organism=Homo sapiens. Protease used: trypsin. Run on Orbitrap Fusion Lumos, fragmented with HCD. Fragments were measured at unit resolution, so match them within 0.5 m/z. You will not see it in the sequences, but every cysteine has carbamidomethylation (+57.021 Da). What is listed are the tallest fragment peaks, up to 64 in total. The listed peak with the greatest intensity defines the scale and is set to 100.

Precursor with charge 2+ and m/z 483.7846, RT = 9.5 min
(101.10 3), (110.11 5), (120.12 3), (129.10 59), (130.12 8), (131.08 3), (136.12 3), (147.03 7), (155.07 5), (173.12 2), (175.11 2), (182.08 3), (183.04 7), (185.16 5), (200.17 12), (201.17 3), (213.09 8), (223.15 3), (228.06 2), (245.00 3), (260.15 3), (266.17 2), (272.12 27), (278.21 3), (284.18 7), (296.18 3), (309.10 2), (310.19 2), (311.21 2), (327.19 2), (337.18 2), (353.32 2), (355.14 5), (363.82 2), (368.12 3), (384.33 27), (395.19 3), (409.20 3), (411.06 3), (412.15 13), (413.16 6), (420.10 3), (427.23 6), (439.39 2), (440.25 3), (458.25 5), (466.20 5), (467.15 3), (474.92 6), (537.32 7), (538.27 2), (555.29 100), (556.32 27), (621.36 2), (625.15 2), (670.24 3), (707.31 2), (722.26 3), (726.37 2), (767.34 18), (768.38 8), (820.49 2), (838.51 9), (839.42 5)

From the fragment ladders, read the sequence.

The uncharged mass of the precursor at m/z 483.7846 (2+) is 965.555 Da.

y ions: C-terminus first, starting mass water plus a proton (19.018):
y1 147.03: +128.01 = K/Q
y2 260.15: +113.12 = L/I
y4 458.25: +198.10 = a gap, perhaps P + T, or V + V
y5 555.29: +97.04 = P
y6 670.24: +114.95 = D
y7 767.34: +97.10 = P
y8 838.51: +71.17 = A
From the last y ion up to MH+: 128.05 = K/Q

b ions read from the N-terminal end; the starting point is a proton (1.007):
b2 200.17: +199.16 = a gap, perhaps A + K/Q
b4 412.15: +211.98 = a gap, perhaps D + P, or L/I + V
b? 707.31: +295.16 = an unassigned stretch
From the final b ion to the whole peptide (MH+ minus water): 241.24 = a gap, perhaps K/Q + L/I

From these steps alone: (K/Q)APDP<198.10>L(K/Q). L is written for L/I.

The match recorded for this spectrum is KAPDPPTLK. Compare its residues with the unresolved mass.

The gap of 198.10 is PT, calculated 198.100.
Total: 965.555 Da calculated, 965.555 Da from the precursor.

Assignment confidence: high
Ions assigned:
- y5, 555.29
- y1-H2O, 129.10
- y5 iso1, 556.32
- y7 2+, 384.33
- y7, 767.34
- b4, 412.15
- b2, 200.17
- y8, 838.51
- y7 iso1, 768.38
- y1, 147.03
- b2-NH3, 183.04
- y5-H2O, 537.32
- y4, 458.25
- y8 iso1, 839.42
- y4-H2O, 440.25
- b4-NH3, 395.19
- a1, 101.10
- b2-H2O, 182.08
- y6, 670.24
- y2, 260.15
- b7, 707.31